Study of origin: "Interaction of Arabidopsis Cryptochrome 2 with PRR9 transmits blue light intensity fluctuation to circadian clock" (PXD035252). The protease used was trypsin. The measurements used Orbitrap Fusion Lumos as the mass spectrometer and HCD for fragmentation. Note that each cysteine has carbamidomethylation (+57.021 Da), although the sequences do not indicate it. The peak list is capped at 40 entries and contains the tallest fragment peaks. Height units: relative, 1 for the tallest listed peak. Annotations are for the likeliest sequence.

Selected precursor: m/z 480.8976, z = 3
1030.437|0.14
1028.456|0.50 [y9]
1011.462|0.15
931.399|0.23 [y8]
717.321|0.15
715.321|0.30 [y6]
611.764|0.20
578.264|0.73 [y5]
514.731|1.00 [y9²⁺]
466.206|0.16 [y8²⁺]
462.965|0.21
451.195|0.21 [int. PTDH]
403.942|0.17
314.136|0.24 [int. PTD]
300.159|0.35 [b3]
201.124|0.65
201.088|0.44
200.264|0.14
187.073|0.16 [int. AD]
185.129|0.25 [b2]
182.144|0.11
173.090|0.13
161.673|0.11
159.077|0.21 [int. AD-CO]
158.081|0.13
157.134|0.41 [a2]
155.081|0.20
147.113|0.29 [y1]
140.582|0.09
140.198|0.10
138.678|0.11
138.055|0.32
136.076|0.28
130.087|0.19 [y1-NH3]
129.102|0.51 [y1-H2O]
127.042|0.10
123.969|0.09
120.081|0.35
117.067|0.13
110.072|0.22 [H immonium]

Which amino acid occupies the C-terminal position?
K, lysine.

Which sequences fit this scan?
IADIPTDHPSCSK (confidence 99%)

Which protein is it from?
FHA domain-containing protein DDL (DDL, Q8W4D8), residues 227 to 239 (shared; other genes: 1).

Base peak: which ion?
The signal at m/z 514.731 is annotated y9²⁺: the last 9 residues (PTDHPSCSK), charge 2+.

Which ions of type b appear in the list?
b2 and b3.